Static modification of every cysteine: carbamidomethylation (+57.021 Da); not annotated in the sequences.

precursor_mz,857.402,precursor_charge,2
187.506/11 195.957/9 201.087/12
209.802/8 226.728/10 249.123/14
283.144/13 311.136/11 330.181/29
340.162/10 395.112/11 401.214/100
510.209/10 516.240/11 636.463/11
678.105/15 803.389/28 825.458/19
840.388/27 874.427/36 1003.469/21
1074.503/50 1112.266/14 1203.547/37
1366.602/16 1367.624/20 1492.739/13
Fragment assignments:
ion	m/z
y3 +PER	401.214
y4 +D	516.240
y7 +SSI	803.389
y8 +A	874.427
y9 +E	1003.469
y10 +A	1074.503
y11 +E	1203.547
y12 +Y	1366.602
b3-H2O	330.181
internal-EA	201.087
internal-TF	249.123
Putative peptide: VTFYEAEASSIDPER [confident, 99%]
Modified residues: none
Elemental formula: C75H112N18O28
Backbone bonds with an ion: 8 of 14
Protein match: NADH:ubiquinone reductase (non-electrogenic) (CTHT_0027180, G0S6X2)
Location: 184-198
Taxon: Chaetomium thermophilum
Measured neutral mass: 1712.789 Da

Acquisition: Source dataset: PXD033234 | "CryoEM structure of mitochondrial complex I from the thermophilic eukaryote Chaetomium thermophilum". The sample comes from Thermochaetoides thermophila. enzyme=trypsin. Mass spectrometer Orbitrap Fusion Lumos, fragmentation HCD.